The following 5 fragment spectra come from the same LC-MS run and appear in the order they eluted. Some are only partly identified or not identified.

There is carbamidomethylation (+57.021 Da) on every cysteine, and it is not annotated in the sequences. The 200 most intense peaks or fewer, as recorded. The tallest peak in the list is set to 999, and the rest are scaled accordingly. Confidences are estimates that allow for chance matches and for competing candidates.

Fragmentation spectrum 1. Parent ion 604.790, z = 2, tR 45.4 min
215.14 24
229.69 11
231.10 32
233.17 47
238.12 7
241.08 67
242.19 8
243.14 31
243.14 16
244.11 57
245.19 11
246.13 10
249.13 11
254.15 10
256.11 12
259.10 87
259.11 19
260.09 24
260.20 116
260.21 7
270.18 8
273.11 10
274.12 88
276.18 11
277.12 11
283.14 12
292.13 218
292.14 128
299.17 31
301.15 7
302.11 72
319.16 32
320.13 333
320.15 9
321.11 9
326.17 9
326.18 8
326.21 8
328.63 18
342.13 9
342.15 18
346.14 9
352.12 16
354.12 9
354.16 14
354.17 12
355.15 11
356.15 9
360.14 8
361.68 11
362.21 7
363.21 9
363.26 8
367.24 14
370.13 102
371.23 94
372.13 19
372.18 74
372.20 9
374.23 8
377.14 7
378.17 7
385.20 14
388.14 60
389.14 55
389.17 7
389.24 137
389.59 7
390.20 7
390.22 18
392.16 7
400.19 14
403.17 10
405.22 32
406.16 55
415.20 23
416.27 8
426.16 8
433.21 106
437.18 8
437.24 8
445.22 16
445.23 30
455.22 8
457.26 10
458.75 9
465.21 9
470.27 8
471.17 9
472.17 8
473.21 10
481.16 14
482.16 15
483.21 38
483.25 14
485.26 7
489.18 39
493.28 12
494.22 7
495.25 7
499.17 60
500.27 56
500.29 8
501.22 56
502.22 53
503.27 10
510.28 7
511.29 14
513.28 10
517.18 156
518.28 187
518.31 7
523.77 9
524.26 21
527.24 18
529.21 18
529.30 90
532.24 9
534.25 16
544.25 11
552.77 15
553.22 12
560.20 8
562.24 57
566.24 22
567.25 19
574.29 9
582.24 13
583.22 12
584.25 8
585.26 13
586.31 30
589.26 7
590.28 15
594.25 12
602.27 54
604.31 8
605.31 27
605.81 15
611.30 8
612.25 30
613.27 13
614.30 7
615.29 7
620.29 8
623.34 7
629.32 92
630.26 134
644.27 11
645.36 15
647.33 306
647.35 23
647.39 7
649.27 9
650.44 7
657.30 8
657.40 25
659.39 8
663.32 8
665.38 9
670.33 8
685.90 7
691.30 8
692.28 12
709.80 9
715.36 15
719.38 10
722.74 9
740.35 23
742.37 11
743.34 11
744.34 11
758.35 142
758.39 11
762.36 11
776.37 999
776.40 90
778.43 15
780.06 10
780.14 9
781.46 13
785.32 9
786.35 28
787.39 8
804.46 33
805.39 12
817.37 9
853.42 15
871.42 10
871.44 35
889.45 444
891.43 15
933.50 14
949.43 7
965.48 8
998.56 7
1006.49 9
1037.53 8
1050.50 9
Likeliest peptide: [Formyl]-SGFIEEEELK
Reliability: fairly confident, 85%
Lower-ranked matches: other, doubtful, 15%
Molecular formula: C53H81N11O21
Peak annotations: y2-H2O (242.19); y2 (260.20); a3 (292.13); b3-H2O (302.11); b3 (320.13); int IEE-H2O (354.16); y3-H2O (371.23); int IEE (372.18); int EEE (388.14); y3 (389.24); int FIE (390.20); a4 (405.22); b4-H2O (415.20); b4 (433.21); y7 2+ (445.23); y4-H2O (500.27); int IEEE (501.22); int EEEE (517.18); y4 (518.28); b5-H2O (544.25); b5 (562.24); y5-H2O (629.32); y5 (647.33); b6 (691.30); y6-H2O (758.35); y6 (776.37); y7-H2O (871.44); y7 (889.45)

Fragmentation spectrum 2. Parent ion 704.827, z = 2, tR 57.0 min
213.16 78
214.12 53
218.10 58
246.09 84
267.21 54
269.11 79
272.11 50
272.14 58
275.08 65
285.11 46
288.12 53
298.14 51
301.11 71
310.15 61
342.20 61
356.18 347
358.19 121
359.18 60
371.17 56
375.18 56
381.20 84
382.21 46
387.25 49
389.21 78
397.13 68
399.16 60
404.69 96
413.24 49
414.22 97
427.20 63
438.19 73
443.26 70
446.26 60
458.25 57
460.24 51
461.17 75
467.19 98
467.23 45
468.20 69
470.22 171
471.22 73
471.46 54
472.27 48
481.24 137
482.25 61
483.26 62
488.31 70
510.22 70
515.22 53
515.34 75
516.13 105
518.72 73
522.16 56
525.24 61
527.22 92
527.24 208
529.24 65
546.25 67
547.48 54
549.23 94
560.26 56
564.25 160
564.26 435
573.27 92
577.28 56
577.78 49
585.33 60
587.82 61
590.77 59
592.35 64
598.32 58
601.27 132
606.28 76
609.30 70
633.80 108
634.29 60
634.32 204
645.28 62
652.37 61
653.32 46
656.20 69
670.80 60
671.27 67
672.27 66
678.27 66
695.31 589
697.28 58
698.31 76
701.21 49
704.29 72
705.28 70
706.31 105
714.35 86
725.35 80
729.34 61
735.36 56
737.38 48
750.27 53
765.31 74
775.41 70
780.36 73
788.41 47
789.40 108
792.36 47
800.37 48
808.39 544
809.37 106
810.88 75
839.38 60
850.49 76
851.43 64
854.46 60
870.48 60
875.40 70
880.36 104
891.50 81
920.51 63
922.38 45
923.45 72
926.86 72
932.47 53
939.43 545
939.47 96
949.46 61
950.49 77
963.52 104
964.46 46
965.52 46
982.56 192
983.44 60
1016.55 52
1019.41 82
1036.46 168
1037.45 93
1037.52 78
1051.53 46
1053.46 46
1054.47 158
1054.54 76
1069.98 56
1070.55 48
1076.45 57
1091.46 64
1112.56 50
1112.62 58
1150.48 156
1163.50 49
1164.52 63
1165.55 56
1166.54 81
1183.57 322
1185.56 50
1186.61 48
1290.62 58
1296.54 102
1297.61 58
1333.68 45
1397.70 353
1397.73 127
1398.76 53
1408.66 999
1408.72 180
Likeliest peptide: [Formyl]-DIVNMLMHHDR
Reliability: fairly confident, 85%
Lower-ranked matches: other, doubtful, 15%
Molecular formula: C58H93N19O18S2
Peak annotations: y2-H2O (272.14); b3 (356.18); y6 2+ (404.69); b4 (470.22); b4 isotope (471.22); y8 2+ (527.24); y4-H2O (546.25); b9 2+ (560.26); y4 (564.26); y5-NH3 (678.27); y5 (695.31); b6 (714.35); y6 (808.39); y7 (939.43); y8 (1053.46)

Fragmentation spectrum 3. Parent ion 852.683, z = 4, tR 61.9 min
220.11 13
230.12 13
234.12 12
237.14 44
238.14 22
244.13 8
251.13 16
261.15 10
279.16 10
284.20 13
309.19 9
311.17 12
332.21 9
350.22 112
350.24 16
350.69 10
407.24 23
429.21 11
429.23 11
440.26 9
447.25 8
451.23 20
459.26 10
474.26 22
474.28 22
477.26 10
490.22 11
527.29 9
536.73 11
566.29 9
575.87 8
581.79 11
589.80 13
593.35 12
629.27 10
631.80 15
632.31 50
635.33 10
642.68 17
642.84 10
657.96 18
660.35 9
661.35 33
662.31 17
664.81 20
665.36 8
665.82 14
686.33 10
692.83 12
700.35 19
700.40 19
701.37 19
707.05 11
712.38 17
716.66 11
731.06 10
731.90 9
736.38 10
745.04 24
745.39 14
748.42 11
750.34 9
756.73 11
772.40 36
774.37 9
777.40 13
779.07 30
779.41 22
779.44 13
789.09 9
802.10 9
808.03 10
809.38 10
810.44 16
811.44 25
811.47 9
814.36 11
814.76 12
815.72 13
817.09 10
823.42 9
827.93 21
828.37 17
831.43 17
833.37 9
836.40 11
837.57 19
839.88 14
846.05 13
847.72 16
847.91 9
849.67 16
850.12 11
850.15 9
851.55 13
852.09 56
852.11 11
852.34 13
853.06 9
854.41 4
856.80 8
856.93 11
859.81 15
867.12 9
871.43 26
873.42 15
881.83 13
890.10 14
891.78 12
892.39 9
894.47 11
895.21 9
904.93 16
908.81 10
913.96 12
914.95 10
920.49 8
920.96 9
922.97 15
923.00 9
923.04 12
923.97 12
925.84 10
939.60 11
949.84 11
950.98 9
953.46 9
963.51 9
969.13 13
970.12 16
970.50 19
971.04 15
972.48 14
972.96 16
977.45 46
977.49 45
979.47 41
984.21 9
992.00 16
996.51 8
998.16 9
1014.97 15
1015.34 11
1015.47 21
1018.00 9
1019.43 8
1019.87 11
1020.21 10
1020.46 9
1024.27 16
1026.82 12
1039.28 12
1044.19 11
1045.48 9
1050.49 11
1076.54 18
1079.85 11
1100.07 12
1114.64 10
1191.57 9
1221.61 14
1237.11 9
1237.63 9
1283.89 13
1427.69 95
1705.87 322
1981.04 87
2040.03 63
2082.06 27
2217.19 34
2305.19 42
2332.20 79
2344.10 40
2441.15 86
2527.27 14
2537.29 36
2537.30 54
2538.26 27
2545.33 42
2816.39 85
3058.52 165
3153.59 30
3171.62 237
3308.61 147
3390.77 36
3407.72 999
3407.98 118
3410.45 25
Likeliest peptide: VHLGSVFMPHGLGHLLGIDVHDVGGYPEGVE[Methyl]R
Reliability: doubtful, 30%
Lower-ranked matches: other, leaning, 70%
Peak annotations: b2 (237.14); int GSV (244.13); b3-H2O (332.21); b3 (350.22); y6 2+ (350.69); b4 (407.24); int VHDV (451.23); y4 (474.26); b11 2+ (581.79); b6 (593.35); y12 2+ (664.81); y6 (700.35); y16-H2O 2+ (847.91); y16 2+ (856.93); y25 3+ (890.10); y17-NH3 2+ (904.93); y9 (977.45); y10 (1076.54); b21-H2O 2+ (1100.07); y11 (1191.57); y13 (1427.69); b19 (1981.04); b21 (2217.19); b22 (2332.20); b25-H2O (2527.27); y24 (2537.29); b25 (2545.33); y29 (3058.52); y30-H2O (3153.59); y30 (3171.62); y31 (3308.61); parent (3407.72)

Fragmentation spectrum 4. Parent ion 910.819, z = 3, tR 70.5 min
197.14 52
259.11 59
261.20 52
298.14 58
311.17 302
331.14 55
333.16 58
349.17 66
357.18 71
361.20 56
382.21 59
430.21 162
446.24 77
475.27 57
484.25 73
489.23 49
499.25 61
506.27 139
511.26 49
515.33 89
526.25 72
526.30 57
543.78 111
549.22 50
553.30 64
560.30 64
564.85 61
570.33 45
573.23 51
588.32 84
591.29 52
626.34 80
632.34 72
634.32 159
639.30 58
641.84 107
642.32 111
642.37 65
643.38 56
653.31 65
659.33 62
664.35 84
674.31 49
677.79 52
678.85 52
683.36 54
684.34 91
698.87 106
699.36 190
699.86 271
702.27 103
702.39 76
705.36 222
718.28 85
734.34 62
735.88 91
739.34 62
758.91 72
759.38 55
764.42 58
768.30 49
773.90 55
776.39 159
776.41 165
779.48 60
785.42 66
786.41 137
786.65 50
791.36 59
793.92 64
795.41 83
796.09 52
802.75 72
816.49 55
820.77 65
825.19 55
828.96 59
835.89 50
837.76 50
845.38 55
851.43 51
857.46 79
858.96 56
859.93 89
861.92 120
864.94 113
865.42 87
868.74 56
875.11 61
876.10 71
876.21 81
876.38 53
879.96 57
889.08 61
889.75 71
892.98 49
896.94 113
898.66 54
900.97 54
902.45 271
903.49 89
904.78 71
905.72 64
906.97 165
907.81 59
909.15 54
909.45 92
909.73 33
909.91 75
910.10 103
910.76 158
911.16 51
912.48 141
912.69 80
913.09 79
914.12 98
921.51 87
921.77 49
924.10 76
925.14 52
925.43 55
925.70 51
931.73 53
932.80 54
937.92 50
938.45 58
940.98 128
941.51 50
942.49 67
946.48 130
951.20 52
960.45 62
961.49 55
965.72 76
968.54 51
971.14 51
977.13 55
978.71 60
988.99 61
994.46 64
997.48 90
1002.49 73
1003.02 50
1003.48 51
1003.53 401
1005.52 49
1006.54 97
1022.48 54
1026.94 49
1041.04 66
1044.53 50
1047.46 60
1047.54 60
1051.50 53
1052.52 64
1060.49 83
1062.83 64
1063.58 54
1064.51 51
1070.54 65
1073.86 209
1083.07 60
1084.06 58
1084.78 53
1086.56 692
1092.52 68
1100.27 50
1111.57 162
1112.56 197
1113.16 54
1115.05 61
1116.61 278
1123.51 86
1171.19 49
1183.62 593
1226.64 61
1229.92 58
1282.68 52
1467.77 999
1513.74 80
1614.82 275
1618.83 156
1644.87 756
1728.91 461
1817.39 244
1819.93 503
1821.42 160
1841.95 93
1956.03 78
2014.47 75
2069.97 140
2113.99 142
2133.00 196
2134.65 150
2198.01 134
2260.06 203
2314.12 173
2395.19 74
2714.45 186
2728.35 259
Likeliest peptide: no peptide assigned

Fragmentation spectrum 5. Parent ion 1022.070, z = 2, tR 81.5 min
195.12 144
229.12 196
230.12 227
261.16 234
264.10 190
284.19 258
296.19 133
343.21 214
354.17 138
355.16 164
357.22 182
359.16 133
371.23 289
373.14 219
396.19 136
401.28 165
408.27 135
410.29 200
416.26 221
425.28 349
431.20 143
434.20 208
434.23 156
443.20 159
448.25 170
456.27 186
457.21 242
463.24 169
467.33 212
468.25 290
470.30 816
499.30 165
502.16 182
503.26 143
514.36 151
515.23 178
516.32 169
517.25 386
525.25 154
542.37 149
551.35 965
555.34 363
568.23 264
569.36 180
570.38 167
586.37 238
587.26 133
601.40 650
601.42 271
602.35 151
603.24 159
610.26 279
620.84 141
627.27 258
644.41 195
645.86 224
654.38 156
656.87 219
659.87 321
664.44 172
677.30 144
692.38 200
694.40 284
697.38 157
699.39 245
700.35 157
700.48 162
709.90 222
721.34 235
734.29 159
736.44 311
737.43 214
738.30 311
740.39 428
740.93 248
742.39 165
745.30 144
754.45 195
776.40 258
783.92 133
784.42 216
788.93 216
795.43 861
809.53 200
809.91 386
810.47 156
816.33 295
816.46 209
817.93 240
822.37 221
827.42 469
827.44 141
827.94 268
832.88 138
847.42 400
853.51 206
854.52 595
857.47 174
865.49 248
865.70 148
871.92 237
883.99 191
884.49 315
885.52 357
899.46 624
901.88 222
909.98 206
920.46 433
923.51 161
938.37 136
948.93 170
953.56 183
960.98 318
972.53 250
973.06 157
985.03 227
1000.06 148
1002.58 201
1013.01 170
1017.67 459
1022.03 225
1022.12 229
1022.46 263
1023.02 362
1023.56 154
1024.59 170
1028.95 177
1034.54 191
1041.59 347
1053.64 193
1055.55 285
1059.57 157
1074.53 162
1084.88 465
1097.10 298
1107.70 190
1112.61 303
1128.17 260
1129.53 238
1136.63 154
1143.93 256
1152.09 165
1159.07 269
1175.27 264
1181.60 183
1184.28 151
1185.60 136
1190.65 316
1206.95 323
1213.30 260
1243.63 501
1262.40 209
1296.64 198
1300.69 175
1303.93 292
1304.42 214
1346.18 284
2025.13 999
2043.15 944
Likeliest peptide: VTIVGVGQVGMACAVSVLLR[Methyl]
Reliability: doubtful, 35%
Lower-ranked matches: other, leaning, 65%
Peak annotations: b3-H2O (296.19); b5 (470.30); y4 (514.36); b6-H2O (551.35); b6 (569.36); y5 (601.40); y6 (700.48); b8-H2O (736.44); b8-NH3 (737.43); b8 (754.45); b9 (853.51); y17 2+ (865.49); y19 2+ (972.53); y9 (1002.58); b11 (1041.59); b12 (1112.61); y11 (1190.65); parent (2043.15)

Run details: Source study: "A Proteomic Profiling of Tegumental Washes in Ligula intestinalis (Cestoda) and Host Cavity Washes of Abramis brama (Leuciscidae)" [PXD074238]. Sample conditions: extract: PBS wash with protease inhibitors. The enzyme used for digestion was trypsin. The experiment used timsTOF Pro as its mass spectrometer.